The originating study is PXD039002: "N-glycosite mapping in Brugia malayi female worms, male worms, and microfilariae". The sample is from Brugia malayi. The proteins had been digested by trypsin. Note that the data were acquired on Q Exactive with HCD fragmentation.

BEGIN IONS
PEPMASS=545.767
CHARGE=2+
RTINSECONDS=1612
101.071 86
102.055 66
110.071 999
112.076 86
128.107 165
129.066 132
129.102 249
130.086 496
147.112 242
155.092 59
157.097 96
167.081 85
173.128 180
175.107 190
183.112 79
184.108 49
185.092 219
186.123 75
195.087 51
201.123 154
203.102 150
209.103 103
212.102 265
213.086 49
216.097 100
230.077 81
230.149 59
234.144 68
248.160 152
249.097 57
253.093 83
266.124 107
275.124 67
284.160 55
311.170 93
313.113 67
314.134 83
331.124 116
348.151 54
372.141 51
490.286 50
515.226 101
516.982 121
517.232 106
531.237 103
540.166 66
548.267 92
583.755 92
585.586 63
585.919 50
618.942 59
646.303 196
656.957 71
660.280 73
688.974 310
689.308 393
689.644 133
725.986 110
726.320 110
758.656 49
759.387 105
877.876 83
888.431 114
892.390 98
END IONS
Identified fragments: [(102.055, "Imm-E"), (129.102, "y1-H2O+"), (130.086, "y1-NH3+"), (147.112, "y1+"), (175.107, "a2+"), (185.092, "b2-H2O+"), (203.102, "b2+"), (234.144, "y2+"), (314.134, "b3-H2O+"), (646.303, "y6+"), (759.387, "y7+"), (888.431, "y8+")]
ID: TTELGPEESK (near certain, 99%)
Mods: none; Chemical formula: C45H75N11O20; Share of listed intensity explained: 26%; Backbone bonds with an ion: 5 of 9; Organism: Brugia malayi; Observed mass: 1089.519 Da